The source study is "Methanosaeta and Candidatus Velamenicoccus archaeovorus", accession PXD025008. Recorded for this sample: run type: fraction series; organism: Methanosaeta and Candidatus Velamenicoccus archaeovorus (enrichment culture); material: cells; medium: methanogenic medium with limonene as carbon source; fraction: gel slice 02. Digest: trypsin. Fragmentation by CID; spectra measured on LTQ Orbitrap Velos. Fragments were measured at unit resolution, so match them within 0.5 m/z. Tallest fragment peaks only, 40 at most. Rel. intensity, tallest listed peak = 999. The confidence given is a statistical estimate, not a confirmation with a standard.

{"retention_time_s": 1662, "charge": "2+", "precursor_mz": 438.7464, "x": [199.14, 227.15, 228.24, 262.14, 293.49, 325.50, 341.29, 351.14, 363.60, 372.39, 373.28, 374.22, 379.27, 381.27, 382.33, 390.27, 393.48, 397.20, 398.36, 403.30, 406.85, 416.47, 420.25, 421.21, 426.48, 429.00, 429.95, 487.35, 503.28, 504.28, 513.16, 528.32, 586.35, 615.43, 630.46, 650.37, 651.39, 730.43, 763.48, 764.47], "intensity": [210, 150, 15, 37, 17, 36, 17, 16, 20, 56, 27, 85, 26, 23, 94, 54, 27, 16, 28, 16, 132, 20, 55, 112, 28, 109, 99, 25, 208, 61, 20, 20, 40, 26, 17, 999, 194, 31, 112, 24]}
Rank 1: LLM(ox)IQDK - near certain
PTMs: oxidation on M3
Theoretical neutral mass: 875.4786 Da
Backbone bonds with an ion: 6 of 6
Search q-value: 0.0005
Neutral mass: 875.478 Da
Stretches of unproven order: none
Peak annotations: 199.14 (a2), 227.15 (b2), 262.14 (y2), 374.22 (b3), 382.33 (y6^2), 390.27 (y3), 487.35 (b4), 503.28 (y4), 504.28 (y4 isotope), 615.43 (b5), 650.37 (y5), 651.39 (y5 isotope), 730.43 (b6), 763.48 (y6), 764.47 (y6 isotope)